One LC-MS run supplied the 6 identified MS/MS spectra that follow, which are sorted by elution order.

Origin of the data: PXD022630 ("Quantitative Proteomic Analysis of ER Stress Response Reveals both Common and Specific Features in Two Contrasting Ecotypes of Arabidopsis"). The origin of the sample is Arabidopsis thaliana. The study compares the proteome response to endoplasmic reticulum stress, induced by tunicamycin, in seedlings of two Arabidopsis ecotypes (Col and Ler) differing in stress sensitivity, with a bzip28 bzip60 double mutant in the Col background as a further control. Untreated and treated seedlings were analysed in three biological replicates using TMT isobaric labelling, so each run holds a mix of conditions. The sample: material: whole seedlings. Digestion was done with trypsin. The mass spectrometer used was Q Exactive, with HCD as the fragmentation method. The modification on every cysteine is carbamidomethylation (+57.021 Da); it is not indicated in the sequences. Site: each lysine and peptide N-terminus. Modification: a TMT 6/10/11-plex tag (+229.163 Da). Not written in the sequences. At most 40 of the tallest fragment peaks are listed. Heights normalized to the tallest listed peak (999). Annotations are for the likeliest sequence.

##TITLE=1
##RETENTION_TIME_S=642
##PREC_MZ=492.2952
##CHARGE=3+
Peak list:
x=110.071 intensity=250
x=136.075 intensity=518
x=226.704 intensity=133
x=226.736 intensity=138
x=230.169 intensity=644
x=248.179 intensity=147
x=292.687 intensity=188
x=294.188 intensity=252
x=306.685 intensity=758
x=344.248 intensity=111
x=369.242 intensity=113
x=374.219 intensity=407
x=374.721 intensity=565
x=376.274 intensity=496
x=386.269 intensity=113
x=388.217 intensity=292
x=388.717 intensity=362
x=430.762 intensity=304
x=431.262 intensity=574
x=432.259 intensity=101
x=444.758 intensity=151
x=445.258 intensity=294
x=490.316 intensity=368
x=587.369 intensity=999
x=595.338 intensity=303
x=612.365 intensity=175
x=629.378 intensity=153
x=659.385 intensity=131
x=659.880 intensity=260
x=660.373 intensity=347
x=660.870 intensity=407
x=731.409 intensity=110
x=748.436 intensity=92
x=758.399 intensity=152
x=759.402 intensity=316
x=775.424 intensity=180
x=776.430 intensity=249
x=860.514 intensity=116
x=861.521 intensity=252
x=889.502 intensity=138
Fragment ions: immonium Y (136.08); whole tag (230.17); y3^2+ (294.19); b3^2+ (306.69); y1 (376.27); b1 (386.27); b4^2+ (388.22); y5^2+ (432.26); b5^2+ (444.76); y2 (490.32); y3 (587.37); b3-17 (595.34); b3 (612.37); b4-17 (758.40); b4 (775.42)
Matches:
- RPEYIPNK (0.99)
Monoisotopic mass: 1473.8709 Da
Explained intensity: 47%
Order not fixed by the main ion series: P2-E3

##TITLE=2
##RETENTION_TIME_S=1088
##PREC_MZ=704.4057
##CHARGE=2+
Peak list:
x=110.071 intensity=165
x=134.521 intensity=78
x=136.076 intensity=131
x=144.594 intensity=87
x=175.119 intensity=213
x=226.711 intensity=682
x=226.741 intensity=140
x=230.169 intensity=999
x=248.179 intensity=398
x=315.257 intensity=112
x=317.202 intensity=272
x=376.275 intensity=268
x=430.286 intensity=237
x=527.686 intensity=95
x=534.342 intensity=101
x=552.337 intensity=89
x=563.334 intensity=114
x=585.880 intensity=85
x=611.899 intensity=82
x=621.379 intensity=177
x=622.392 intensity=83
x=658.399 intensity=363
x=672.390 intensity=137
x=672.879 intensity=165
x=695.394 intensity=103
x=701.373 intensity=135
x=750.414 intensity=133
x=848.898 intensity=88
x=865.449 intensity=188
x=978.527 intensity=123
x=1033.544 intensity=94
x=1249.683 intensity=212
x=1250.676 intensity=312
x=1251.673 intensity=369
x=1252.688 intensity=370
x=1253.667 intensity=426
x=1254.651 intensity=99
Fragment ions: whole tag (230.17); b1 (317.20); y1 (376.28); b2 (430.29); y3 (534.34); y4 (621.38); y4 isotope (622.39); b4 (658.40); precursor-18^2+ (695.39); y5 (750.41); y6 (865.45); y7 (978.53)
Matches:
- SLIDESTGK (0.99)
Monoisotopic mass: 1406.8023 Da
Explained intensity: 38%
Order not fixed by the main ion series: T7-G8

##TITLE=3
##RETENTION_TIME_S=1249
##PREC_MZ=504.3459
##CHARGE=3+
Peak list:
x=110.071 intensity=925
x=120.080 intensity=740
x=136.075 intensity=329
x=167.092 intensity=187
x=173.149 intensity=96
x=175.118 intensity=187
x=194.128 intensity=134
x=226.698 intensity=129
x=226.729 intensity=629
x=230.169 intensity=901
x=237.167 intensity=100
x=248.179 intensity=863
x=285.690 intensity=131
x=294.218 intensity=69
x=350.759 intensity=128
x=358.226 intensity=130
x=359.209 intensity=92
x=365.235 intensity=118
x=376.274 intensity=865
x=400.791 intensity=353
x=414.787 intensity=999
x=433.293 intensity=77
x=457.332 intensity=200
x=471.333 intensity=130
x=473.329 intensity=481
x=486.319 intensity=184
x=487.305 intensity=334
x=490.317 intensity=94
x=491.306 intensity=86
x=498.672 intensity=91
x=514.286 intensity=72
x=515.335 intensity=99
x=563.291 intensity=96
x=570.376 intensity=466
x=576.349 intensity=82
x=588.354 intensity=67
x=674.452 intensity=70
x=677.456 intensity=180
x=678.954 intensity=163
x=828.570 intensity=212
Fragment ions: whole tag (230.17); y2^2+ (237.17); y3^2+ (285.69); b1^2+ (294.22); b2^2+ (350.76); y1 (376.27); b3^2+ (414.79); b4^2+ (471.33); y2 (473.33); precursor-17^3+ (498.67); y3 (570.38); b3 (828.57)
Matches:
- KLQIPPK (0.99)
Monoisotopic mass: 1510.0215 Da
Explained intensity: 41%
Order not fixed by the main ion series: none

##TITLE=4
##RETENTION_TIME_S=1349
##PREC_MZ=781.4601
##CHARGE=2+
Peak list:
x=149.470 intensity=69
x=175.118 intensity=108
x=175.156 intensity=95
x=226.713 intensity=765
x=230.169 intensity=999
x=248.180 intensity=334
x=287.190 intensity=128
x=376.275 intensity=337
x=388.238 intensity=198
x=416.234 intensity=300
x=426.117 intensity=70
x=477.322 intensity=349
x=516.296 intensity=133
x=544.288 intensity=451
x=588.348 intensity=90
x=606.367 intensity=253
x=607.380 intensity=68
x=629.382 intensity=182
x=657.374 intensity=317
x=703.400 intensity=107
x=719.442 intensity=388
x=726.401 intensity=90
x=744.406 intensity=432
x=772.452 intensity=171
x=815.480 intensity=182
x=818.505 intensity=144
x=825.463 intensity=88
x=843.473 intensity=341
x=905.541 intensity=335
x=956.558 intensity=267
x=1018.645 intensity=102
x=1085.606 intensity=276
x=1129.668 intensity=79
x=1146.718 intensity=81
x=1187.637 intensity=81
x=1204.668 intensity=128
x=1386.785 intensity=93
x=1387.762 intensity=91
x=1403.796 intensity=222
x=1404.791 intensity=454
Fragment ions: whole tag (230.17); b1 (287.19); y1 (376.28); a2 (388.24); b2 (416.23); y2 (477.32); a3 (516.30); b3 (544.29); y3-18 (588.35); y3 (606.37); y3 isotope (607.38); a4 (629.38); b4 (657.37); y4 (719.44); b5-18 (726.40); b5 (744.41); precursor-18^2+ (772.45); a6 (815.48); y5 (818.51); b6-18 (825.46); b6 (843.47); y6 (905.54); b7 (956.56); y7 (1018.65); b8 (1085.61); y8-17 (1129.67)
Matches:
- GEQLSVIETK (0.99)
Monoisotopic mass: 1560.9129 Da
Explained intensity: 71%
Order not fixed by the main ion series: none

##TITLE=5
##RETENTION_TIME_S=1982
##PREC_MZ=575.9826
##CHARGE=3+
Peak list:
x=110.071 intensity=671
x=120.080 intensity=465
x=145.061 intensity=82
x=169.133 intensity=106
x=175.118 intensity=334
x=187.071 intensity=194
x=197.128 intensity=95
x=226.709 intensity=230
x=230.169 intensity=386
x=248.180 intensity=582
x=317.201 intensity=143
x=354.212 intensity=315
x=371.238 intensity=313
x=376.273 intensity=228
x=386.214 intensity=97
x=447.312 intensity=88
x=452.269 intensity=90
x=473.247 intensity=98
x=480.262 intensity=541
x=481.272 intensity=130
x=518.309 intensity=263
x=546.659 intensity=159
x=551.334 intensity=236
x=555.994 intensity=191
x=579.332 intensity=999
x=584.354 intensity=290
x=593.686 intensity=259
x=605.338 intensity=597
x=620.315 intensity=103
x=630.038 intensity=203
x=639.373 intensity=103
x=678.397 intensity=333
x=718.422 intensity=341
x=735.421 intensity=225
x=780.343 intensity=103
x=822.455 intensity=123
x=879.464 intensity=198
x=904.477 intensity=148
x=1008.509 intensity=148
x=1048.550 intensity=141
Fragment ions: immonium F (120.08); internal GS (145.06); internal PV-28 (169.13); y1 (175.12); internal GE (187.07); internal PV (197.13); whole tag (230.17); b1 (317.20); y3-17 (354.21); y3 (371.24); a2 (452.27); b2 (480.26); b2 isotope (481.27); y4 (518.31); a3 (551.33); b3 (579.33); y5 (605.34); b4 (678.40); y6 (718.42); b5 (735.42); b6 (822.46); b7 (879.46); y8 (904.48); b8 (1008.51); y10 (1048.55)
Matches:
- SYVVGSGELSFPVR (0.99)
Monoisotopic mass: 1724.9300 Da
Explained intensity: 67%
Order not fixed by the main ion series: P12-V13

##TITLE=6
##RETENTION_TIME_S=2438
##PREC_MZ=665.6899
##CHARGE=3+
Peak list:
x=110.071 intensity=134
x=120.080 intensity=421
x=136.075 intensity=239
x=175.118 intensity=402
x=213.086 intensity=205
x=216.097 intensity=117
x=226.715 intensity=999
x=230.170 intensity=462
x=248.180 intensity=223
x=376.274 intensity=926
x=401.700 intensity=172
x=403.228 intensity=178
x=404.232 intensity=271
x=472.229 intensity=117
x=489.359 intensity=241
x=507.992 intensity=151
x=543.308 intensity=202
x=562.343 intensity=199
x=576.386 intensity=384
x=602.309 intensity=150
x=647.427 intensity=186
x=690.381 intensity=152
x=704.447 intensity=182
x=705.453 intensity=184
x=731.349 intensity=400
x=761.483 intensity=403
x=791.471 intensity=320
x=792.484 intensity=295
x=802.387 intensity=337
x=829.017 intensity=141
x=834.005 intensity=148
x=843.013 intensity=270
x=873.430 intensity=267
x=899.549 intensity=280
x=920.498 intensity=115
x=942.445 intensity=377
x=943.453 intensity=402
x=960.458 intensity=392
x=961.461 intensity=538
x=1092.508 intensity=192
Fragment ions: internal SGA (216.10); whole tag (230.17); y1 (376.27); y2 (489.36); y3 (576.39); b3 (602.31); y4 (647.43); y5 (704.45); b4 (731.35); y6 (791.47); y6 isotope (792.48); b5 (802.39); b6 (873.43); b7-18 (942.45); b7-18 isotope (943.45); b7 (960.46)
Matches:
- GWEEAASMLSGASIK (0.99)
Monoisotopic mass: 1994.0549 Da
Explained intensity: 46%
Order not fixed by the main ion series: G1-E3, M8-L9